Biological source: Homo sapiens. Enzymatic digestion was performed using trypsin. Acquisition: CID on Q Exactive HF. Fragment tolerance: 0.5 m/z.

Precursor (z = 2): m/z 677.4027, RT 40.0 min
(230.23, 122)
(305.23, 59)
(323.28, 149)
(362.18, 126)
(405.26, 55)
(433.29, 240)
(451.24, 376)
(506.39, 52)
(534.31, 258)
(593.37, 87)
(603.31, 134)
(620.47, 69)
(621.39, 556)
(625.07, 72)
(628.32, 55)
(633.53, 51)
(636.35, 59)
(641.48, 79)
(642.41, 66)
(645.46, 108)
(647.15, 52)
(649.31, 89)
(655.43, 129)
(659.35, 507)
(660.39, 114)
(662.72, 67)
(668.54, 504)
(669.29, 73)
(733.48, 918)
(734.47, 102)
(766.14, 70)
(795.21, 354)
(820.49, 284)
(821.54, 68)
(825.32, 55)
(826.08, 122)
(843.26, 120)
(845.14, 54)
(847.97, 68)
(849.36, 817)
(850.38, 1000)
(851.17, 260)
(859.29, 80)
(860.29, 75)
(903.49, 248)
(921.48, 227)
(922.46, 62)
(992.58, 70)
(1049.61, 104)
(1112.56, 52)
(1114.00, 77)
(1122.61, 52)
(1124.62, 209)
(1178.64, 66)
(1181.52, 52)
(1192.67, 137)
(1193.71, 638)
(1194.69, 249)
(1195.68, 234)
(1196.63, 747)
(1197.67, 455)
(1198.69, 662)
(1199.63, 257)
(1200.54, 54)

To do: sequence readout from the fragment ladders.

The precursor m/z of 677.4027 at charge 2+ translates to a neutral mass of 1352.791 Da.

y series from the C-terminal end, starting value H2O + H+ (19.018):
y1 451.24: +432.22 = K(+304.21)
y3 636.35: +185.11 = a gap, perhaps A + N, or G + Q
y4 733.48: +97.13 = P
y5 820.49: +87.01 = S
y6 921.48: +100.99 = T
y7 992.58: +71.10 = A
Final y -> MH+: 361.22 = G with the terminal +304.21

The b series is read from the N-terminus and starts from a proton (1.007):
b1 362.18: +361.17 = G with the terminal +304.21
b2 433.29: +71.11 = A
b3 534.31: +101.02 = T
b4 621.39: +87.08 = S
b? 903.49: +282.10 = a gap, not read here
Last b ion to whole peptide (MH+, less water): 432.30 = K(+304.21)

So far the sequence reads (tmtpro)-GATSP[gap 185.11]K(tmtpro), with masses in place of the unread parts.

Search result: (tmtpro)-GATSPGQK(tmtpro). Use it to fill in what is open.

GQ accounts for the 185.11 gap (calc. 185.080).
Peptide mass: 1352.791 Da (calculated).

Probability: 99%
Annotated peaks: 451.24 [y1] | 636.35 [y3] | 733.48 [y4] | 820.49 [y5] | 921.48 [y6] | 992.58 [y7] | 362.18 [b1] | 433.29 [b2] | 534.31 [b3] | 621.39 [b4] | 903.49 [b7] | 603.31 [b4-H2O] | 405.26 [a2] | 506.39 [a3] | 593.37 [a4] | 668.54 [p-H2O²⁺] | 734.47 [y4 isotope] | 821.54 [y5 isotope] | 922.46 [y6 isotope]